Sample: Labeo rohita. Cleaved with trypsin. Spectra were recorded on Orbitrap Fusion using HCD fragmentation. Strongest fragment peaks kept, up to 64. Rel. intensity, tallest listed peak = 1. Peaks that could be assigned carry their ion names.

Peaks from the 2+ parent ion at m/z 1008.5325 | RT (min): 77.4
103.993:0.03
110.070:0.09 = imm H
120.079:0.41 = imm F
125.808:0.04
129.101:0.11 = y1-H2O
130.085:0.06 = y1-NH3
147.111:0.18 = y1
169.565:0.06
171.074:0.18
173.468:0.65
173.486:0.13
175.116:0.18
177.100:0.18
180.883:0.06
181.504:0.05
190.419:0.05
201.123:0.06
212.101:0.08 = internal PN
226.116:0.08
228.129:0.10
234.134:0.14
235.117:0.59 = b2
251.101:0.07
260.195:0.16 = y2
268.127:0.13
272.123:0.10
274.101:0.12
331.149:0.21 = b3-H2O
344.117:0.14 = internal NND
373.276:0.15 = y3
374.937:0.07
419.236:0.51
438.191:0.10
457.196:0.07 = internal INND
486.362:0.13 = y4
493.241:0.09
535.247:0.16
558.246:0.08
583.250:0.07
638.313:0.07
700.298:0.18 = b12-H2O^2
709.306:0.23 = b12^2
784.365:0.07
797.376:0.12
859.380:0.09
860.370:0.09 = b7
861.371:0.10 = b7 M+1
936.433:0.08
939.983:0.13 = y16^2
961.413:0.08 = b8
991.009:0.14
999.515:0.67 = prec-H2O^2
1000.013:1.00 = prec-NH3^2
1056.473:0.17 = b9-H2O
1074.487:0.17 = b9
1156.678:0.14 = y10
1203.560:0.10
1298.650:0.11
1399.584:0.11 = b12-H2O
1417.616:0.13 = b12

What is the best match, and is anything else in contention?
HPNYNSFTINNDILLIK
Chance of being right: 99%

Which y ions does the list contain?
y1, y2, y3, y4, y10 and y16.

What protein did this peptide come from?
chymotrypsin (H4Q32_001478, A0ABQ8MI84), residues 357 to 373; the same sequence is also encoded elsewhere (other genes: 2).

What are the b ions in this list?
b2, b7, b8, b9 and b12.

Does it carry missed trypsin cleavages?
None present.